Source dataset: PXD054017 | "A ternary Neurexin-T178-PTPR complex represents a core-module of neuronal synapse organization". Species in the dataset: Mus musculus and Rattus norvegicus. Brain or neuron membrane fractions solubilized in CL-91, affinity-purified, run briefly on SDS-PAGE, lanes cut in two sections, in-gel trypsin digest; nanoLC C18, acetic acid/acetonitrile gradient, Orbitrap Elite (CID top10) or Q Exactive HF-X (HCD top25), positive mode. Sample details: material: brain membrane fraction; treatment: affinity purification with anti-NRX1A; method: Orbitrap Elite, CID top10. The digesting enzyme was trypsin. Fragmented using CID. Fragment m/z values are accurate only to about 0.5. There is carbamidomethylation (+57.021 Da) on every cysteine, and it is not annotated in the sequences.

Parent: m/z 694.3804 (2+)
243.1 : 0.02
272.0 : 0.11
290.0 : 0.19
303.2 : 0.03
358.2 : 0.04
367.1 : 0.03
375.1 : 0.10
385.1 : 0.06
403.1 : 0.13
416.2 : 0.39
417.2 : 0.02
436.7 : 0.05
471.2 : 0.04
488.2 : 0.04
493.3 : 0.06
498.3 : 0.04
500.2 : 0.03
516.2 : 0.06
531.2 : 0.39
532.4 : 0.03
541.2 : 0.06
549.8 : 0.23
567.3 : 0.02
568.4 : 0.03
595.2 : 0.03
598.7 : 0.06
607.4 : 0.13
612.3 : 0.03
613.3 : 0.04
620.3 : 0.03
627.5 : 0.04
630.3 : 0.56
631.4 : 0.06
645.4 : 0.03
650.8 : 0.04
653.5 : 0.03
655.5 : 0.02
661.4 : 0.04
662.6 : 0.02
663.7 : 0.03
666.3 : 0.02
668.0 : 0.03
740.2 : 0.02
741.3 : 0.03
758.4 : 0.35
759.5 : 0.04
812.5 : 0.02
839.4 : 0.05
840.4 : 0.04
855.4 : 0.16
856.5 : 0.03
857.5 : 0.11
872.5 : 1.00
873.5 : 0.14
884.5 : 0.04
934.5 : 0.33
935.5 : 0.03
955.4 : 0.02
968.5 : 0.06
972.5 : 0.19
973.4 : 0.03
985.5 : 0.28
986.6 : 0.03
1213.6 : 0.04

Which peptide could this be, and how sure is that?
1) SSDLINKVDLQR	confident

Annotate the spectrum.
* 272.0 = b3-H2O
* 290.0 = b3
* 303.2 = y2
* 375.1 = a4
* 385.1 = b4-H2O
* 403.1 = b4
* 416.2 = y3
* 417.2 = y3 M+1
* 436.7 = y7++
* 488.2 = a5
* 493.3 = y8++
* 498.3 = b5-H2O
* 516.2 = b5
* 531.2 = y4
* 532.4 = y4 M+1
* 549.8 = y9++
* 607.4 = y10++ or b11++
* 630.3 = y5
* 631.4 = y5 M+1
* 650.8 = y11++
* 758.4 = y6
* 759.5 = y6 M+1
* 839.4 = b8-H2O
* 855.4 = y7-NH3
* 856.5 = y7-NH3 M+1
* 857.5 = b8
* 872.5 = y7
* 873.5 = y7 M+1
* 955.4 = b9-NH3
* 968.5 = y8-NH3
* 972.5 = b9
* 973.4 = b9 M+1
* 985.5 = y8
* 986.6 = y8 M+1